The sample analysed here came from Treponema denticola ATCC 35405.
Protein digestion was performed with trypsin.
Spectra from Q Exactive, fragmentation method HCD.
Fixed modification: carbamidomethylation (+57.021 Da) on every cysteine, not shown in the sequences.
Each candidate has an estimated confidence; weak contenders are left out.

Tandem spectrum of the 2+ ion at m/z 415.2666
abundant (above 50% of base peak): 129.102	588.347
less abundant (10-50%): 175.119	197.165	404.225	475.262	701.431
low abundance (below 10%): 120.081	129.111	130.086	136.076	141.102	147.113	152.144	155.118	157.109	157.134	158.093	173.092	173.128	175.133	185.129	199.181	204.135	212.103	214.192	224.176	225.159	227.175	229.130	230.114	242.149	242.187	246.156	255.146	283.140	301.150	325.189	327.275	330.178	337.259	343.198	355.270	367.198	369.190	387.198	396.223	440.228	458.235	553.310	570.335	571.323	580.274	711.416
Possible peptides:
1) KIIAGTAR: 99%
PTMs: none | Formula: C36H68N12O10 | Mass error: +0.6 ppm | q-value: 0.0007 | Protein match: Large ribosomal subunit protein uL11 (rplK, P62443) | Residues: 128-135 | Residues whose order the peaks leave open: G5-T6
Identified fragments: y6 (588.35); y5 (475.26); y7 (701.43); y1 (175.12); y4 (404.23); y2-NH3 (229.13); b2-H2O (224.18); y5-NH3 (458.24); y1-NH3 (158.09); y4-NH3 (387.20); internal AGT-H2O (212.10); internal II-CO (199.18); a2 (214.19); b2-NH3 (225.16); b2 (242.19); y3-NH3 (330.18); y6-NH3 (571.32); b3-H2O (337.26); internal IA (185.13); y6-H2O (570.34); internal AGT (230.11); y2 (246.16); a3 (327.28); internal AGTA (301.15); internal II (227.18); internal IA-CO (157.13); y1-H2O (157.11); internal IAG (242.15); internal TA (173.09); internal IAGT (343.20); b3 (355.27)